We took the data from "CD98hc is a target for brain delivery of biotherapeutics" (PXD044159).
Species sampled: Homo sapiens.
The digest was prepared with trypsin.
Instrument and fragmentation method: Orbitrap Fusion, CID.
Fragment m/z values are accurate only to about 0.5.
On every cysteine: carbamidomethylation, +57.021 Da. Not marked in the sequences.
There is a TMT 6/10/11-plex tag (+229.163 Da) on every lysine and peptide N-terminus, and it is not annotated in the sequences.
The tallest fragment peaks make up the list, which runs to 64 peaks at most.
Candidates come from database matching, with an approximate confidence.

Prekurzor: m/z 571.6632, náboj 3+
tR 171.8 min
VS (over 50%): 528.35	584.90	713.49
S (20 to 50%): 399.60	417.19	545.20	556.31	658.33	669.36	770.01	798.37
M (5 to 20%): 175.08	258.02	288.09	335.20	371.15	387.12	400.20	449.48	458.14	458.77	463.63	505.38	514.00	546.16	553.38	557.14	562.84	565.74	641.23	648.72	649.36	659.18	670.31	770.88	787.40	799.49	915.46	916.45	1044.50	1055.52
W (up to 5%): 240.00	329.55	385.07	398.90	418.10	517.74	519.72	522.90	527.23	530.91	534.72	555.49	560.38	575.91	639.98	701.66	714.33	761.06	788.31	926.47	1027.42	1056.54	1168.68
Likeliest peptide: VNLLEQELQELR (secure)
Modifications: only the fixed ones
Molecular formula: C72[13C]4H130N19[15N]O24
Theoretical neutral mass: 1711.9671 Da
Precursor mass error: +0.4 ppm
Cleavages seen: 9 of 11
Source protein: Leucine zipper putative tumor suppressor 1 (LZTS1, Q9Y250)
Position in protein: 468-479
Protein's organism: Homo sapiens
Measured neutral mass: 1711.968 Da
Residues the ladder does not order: V1-L3
Labelled peaks: 175.08 y(1) | 288.09 y(2) | 335.20 b(4)++ | 400.20 y(3)-NH3 | 417.19 y(3) | 418.10 y(3) 13C | 458.14 y(7)++ | 463.63 b(6)++ | 522.90 y(8)++ | 527.23 y(4)-H2O | 528.35 a(3) or b(7)++ | 545.20 y(4) | 546.16 y(4) 13C | 556.31 b(3) | 557.14 b(3) 13C | 565.74 p-H2O+++ | 575.91 b(8)-H2O++ | 584.90 b(8)++ | 639.98 b(9)-H2O++ | 648.72 b(9)++ | 658.33 y(5) | 659.18 y(5) 13C | 669.36 b(4) | 670.31 b(4) 13C | 713.49 b(10)++ | 761.06 b(11)-H2O++ | 770.01 b(11)++ | 787.40 y(6) | 788.31 y(6) 13C | 798.37 b(5) | 799.49 b(5) 13C | 915.46 y(7) | 916.45 y(7) 13C | 926.47 b(6) | 1027.42 y(8)-NH3 | 1044.50 y(8) | 1055.52 b(7) | 1056.54 b(7) 13C | 1168.68 b(8)